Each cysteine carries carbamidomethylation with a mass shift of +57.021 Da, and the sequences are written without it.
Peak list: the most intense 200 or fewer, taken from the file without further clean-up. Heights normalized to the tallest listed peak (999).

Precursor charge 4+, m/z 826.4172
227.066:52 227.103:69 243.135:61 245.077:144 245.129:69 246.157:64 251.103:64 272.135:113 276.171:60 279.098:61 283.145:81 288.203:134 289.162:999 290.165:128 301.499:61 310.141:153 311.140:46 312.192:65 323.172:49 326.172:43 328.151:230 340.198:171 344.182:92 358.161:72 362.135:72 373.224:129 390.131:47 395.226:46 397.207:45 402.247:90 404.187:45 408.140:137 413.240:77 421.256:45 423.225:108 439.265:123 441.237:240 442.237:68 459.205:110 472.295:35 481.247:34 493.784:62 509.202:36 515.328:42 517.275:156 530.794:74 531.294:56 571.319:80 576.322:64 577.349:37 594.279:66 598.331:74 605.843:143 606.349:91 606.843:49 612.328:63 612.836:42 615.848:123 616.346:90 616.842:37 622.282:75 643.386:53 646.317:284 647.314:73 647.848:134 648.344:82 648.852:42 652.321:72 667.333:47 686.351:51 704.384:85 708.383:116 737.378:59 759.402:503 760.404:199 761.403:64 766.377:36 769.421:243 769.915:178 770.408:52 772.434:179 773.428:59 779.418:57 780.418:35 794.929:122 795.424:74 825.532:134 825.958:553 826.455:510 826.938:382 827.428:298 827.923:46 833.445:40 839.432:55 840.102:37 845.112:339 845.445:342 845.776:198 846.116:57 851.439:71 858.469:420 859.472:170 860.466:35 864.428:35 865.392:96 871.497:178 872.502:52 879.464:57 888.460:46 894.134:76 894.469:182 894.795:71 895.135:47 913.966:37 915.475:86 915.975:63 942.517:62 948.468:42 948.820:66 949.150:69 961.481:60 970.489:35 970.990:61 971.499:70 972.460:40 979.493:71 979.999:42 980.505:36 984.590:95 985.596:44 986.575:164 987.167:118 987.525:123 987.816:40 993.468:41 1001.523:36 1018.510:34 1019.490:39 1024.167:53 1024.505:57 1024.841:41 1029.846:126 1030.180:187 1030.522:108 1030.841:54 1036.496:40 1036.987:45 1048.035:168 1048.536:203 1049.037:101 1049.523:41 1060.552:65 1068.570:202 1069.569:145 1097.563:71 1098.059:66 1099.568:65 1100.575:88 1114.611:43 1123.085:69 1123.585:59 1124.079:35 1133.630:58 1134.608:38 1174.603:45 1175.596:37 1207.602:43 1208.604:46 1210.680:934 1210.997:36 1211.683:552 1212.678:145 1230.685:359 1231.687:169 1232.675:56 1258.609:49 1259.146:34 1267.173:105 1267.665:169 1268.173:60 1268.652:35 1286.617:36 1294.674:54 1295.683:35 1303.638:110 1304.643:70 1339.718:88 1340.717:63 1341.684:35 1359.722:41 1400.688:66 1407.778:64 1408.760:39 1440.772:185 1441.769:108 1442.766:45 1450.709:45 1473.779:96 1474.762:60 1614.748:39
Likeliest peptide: TLEDYFPNKVHQQEVNEPFKVLELDNR isolated at M+1
Probability correct: 0.50
Could also be: TLEDYFPN(deam)KVHQQEVNEPFKVLELDNR (0.35); anything else (0.15)
A deamidated peptide is hard to tell from a heavier isotope of the unmodified one.
Precursor neutral mass: 3301.640 Da (M+1 peak)
Interpreted peaks for the leading candidate:
y2-17	272.14
y2	289.16
y2+i	290.17
b3-18	326.17
int PNK	340.20
b3	344.18
int LED	358.16
int PFK	373.22
int EDY-18	390.13
y3	404.19
int EDY	408.14
int PNKV	439.27
b4	459.21
int PFKV	472.30
y8^2	493.78
y4	517.28
a5	594.28
y10^2	615.85
y10^2+i	616.35
y10^2+2i	616.84
b5	622.28
y5	646.32
y5+i	647.31
int PNKVHQ	704.38
y6	759.40
y6+i	760.40
y6+2i	761.40
y21^3	845.11
y21^3+i	845.45
y21^3+2i	845.78
y21^3+3i	846.12
y14^2	851.44
y7	858.47
y7+i	859.47
y22^3	894.13
y22^3+i	894.47
y15^2	915.48
y15^2+i	915.98
y16-18^2	970.49
y16-17^2	970.99
y16-17^2+i	971.50
y16^2	979.49
y16^2+i	980.00
y16^2+2i	980.51
y8	986.58
y25^3	1029.85
y25^3+i	1030.18
y25^3+2i	1030.52
b17^2	1036.50
y17^2	1048.04
y17^2+i	1048.54
y17^2+2i	1049.04
y18^2	1097.56
y18^2+i	1098.06
y9	1133.63
b10	1207.60
b10+i	1208.60
y10	1230.69
y10+i	1231.69
y21^2	1267.17
y21^2+i	1267.67
y21^2+2i	1268.17
y11	1359.72
y12	1473.78

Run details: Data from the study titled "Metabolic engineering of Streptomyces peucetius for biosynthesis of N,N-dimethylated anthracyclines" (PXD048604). Species of origin: Streptomyces peucetius subsp. caesius. The proteins were cleaved with trypsin. Mass spectrometer Q Exactive HF, fragmentation HCD.